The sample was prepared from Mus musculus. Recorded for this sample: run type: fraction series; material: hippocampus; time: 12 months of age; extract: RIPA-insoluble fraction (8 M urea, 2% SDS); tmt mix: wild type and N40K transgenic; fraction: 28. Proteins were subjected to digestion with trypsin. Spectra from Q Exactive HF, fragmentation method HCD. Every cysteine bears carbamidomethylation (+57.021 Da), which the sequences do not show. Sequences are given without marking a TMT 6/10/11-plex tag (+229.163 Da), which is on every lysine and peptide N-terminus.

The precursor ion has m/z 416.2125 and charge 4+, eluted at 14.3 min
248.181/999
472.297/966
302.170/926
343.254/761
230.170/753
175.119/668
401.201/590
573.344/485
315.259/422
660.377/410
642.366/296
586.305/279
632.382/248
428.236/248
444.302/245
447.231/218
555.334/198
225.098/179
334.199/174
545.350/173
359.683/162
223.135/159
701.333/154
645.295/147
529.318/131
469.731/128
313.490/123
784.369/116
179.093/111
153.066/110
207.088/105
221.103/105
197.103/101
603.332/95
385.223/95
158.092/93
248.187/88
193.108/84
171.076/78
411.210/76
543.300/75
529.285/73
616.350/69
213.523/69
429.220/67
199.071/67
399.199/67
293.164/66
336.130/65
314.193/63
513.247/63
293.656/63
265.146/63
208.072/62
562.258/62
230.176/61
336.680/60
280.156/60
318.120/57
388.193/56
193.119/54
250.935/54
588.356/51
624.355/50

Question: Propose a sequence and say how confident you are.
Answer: IETSHM(+15.99)DGTNRR
Confidence: confident, 99%

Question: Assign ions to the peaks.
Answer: 472.297 -> b2, 302.170 -> y5^2, 343.254 -> b1, 230.170 -> whole tag, 175.119 -> y1, 573.344 -> b3, 315.259 -> a1, 660.377 -> b4, 642.366 -> b4-H2O, 586.305 -> y5-NH3, 632.382 -> a4, 428.236 -> y3-NH3, 444.302 -> a2, 555.334 -> b3-H2O, 225.098 -> int(SH), 545.350 -> a3, 359.683 -> y6^2, 223.135 -> y3^2, 701.333 -> y6-NH3, 207.088 -> int(SH-H2O), 197.103 -> int(SH-CO), 603.332 -> y5, 158.092 -> y1-NH3, 529.285 -> y4-NH3, 429.220 -> int(GTNR), 293.164 -> y5-H2O^2, 314.193 -> y2-NH3, 293.656 -> y5-NH3^2, 265.146 -> y4-NH3^2

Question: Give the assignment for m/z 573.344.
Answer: For m/z 573.344, the assignment is b3: the first 3 residues (IET), charge 1+.

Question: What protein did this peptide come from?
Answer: Nidogen-1 (Nid1, P10493), residues 1088 to 1099.